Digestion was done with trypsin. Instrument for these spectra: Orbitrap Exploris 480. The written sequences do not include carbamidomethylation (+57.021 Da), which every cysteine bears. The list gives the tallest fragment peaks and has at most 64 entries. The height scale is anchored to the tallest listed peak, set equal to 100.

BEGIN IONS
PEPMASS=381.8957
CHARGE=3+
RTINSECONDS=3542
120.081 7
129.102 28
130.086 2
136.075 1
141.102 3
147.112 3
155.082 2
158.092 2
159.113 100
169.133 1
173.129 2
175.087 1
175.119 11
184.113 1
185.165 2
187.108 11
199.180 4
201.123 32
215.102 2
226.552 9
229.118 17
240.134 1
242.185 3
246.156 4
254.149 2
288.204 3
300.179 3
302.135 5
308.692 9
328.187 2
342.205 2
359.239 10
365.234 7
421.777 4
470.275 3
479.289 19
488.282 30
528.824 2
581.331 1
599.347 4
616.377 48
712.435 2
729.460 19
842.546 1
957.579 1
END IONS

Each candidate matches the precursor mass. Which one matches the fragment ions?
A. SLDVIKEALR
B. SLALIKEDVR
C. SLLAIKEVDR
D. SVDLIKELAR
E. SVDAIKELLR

Answer: D
A count of matched b and y ions gives 10 for A, 3 for B, 3 for C, 15 for D and 9 for E.

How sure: 99%
Peaks accounted for: 159.113 [a_2], 616.377 [y_5], 201.123 [DL-CO internal], 488.282 [y_4], 479.289 [y_8²⁺], 729.460 [y_6], 229.118 [DL internal], 187.108 [b_2], 175.119 [y_1], 359.239 [y_3], 308.692 [y_5²⁺], 365.234 [y_6²⁺], 302.135 [b_3], 421.777 [y_7²⁺], 246.156 [y_2], 599.347 [y_5-NH3], 300.179 [y_5-NH3²⁺], 470.275 [y_4-H2O], 242.185 [IK internal], 328.187 [VDL internal], 158.092 [y_1-NH3], 528.824 [y_9²⁺], 712.435 [y_6-NH3], 215.102 [VD internal], 842.546 [y_7], 957.579 [y_8]